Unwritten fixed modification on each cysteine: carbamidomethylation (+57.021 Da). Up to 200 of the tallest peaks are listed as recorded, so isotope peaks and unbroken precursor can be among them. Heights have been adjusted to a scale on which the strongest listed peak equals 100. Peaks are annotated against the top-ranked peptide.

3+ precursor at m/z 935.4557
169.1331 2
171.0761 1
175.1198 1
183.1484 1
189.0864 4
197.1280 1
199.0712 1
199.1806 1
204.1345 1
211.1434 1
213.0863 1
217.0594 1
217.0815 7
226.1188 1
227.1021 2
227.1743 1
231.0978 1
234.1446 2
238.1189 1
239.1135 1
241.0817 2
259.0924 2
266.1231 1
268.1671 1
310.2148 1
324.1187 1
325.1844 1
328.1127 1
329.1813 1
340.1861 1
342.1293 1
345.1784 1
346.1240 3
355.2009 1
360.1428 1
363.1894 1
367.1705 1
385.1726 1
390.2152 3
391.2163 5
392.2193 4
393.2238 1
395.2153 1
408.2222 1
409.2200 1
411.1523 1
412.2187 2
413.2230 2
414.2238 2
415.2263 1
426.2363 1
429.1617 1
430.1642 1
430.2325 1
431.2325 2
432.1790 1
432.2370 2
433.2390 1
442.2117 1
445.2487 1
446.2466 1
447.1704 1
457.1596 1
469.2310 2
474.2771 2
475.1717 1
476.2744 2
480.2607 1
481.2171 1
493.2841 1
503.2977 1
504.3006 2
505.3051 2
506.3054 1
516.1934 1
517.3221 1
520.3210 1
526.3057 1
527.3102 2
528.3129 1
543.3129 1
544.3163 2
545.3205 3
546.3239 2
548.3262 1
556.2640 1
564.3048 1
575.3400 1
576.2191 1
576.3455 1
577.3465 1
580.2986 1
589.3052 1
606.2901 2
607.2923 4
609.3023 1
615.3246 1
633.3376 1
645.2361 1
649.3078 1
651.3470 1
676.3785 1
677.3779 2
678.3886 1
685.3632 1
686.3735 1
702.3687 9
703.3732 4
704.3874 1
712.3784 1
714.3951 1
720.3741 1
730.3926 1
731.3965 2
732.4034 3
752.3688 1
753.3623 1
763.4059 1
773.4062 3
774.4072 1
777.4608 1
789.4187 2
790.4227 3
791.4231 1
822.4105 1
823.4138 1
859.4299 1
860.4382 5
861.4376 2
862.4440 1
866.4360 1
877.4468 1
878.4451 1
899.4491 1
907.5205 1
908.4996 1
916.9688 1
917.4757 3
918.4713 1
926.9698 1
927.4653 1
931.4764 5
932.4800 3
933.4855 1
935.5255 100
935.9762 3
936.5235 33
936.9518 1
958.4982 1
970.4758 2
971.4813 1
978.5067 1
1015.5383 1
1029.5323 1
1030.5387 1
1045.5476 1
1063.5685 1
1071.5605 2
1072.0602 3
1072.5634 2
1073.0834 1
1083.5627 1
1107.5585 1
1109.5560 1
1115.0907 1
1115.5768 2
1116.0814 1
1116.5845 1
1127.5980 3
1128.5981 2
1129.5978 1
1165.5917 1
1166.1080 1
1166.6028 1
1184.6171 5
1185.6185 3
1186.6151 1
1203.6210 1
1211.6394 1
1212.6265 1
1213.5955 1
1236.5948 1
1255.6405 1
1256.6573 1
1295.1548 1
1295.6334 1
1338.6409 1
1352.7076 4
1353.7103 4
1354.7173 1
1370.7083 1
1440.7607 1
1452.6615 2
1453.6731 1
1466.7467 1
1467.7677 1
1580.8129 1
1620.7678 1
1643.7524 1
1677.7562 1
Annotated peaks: a2 189.0864 | b2-H2O 199.0712 | b2 217.0815 | internal PAG 226.1188 | y2 234.1446 | internal PVA 268.1671 | internal PLV 310.2148 | b3-H2O 328.1127 | internal VASA 329.1813 | internal PEL 340.1861 | internal EET-H2O 342.1293 | y3-H2O 345.1784 | b3 346.1240 | internal PVAS 355.2009 | internal EET 360.1428 | y3 363.1894 | internal THQ 367.1705 | internal SAPE 385.1726 | internal PVASA 426.2363 | a4 447.1704 | b4-H2O 457.1596 | internal PELE 469.2310 | b4 475.1717 | y4 476.2744 | internal THQN 481.2171 | internal PELES 556.2640 | y11++ 564.3048 | b5 576.2191 | b6-H2O 645.2361 | internal PLVTHQ 676.3785 | y6 702.3687 | y6 iso1 703.3732 | y7 773.4062 | y7 iso1 774.4072 | y8 860.4382 | y8 iso1 861.4376 | y8 iso2 862.4440 | y17++ 866.4360 | y18++ 916.9688 | y9 931.4764 | y9 iso1 932.4800 | y9 iso2 933.4855 | y10 1030.5387 | y21++ 1071.5605 | y21++ iso1 1072.0602 | y21++ iso2 1072.5634 | y22++ 1115.0907 | y11 1127.5980 | y11 iso1 1128.5981 | y11 iso2 1129.5978 | y23++ 1165.5917 | y12 1184.6171 | y12 iso1 1185.6185 | y12 iso2 1186.6151 | y13 1255.6405 | b12 1338.6409 | y14 1352.7076 | y14 iso1 1353.7103 | y14 iso2 1354.7173 | b13 1452.6615 | b13 iso1 1453.6731 | y15 1466.7467 | b15 1620.7678 | b16 1677.7562
Top hit: SEEETSPLVTHQNPAGPVASAPELESK [confident]
PTMs: none | Calculated monoisotopic mass: 2803.3512 Da | Intensity explained: 28% | Bond coverage: 20 of 26 | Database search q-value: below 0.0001 | Neutral mass: 2803.345 Da

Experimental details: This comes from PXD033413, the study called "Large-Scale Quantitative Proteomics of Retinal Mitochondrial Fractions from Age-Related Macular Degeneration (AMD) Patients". The sample was prepared from Homo sapiens. The sample: material: retinal pigment epithelium, organelle-enriched fraction; clinical group: no AMD (Minnesota Grading System stage 1). Proteolysis: trypsin. Instrument used: Orbitrap Fusion Lumos.